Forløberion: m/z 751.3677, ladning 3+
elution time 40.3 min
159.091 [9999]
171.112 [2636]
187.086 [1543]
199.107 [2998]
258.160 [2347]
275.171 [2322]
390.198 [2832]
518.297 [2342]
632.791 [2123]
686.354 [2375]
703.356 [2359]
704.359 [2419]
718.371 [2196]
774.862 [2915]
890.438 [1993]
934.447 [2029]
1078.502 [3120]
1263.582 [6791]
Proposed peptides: {"TPSAAYLWVGQGSTDAEKN[Deamidated]GAK": "fairly high, 85%", "something else": "very low, 15%"}
Elemental formula: C98H150N26O35 | Neutral mass: 2251.081 Da | Residues the ladder does not order: T1-P2, S3-L7, G10-Q11, G12-S13, T14-D15, A16-E17, G20-K22
Marked peaks: imm W at 159.091, a2 at 171.112, y4-NH3^2+ at 187.086, b2 at 199.107, y3 at 275.171, y4 at 390.198, y5 at 518.297, b7-H2O at 686.354, b7 at 704.359, y7 at 718.371, y15^2+ at 774.862, b8 at 890.438, y9 at 934.447, y11 at 1078.502, y13 at 1263.582

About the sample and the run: The sample was prepared from Xenopus laevis. Digestion: trypsin. Mass spectrometer used: Q Exactive Plus.